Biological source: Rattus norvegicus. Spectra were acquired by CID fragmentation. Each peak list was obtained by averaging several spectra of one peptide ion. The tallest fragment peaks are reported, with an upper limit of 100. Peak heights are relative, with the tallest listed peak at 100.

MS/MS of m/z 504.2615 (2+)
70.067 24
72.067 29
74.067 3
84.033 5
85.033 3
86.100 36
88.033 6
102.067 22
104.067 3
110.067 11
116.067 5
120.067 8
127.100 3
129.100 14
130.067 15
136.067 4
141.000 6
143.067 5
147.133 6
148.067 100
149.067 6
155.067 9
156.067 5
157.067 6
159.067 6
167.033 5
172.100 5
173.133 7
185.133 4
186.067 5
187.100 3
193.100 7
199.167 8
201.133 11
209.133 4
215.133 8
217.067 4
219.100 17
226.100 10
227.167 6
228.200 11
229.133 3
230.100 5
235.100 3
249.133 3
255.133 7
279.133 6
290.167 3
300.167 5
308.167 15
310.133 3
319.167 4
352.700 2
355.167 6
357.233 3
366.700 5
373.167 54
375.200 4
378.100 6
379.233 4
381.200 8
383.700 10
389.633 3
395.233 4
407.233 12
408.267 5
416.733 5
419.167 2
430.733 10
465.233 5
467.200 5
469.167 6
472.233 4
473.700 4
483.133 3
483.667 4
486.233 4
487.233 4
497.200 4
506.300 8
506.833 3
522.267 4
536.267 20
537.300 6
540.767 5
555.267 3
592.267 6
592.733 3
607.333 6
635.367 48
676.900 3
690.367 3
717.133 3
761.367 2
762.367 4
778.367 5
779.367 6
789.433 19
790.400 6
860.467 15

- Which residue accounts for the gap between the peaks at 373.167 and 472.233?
  Gap of 99.066 observed, consistent with residue mass 99.068 for valine (V).

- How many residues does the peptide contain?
  The peptide is 10 residues long.

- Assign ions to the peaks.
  [(219.100, "y2 +AE"), (373.167, "y4 +PG"), (472.233, "y5 +V"), (308.167, "b3 +GIH"), (407.233, "b4 +V"), (536.267, "b5 +E"), (635.367, "b6 +V"), (366.700, "b7²⁺ +P"), (789.433, "b8 +G"), (860.467, "b9 +A"), (430.733, "b9²⁺"), (355.167, "y4-H2O"), (290.167, "b3-H2O"), (465.233, "int HVEV"), (70.067, "imm. P"), (110.067, "imm. H")]

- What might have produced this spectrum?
  - GIHVEVPGAE (99%)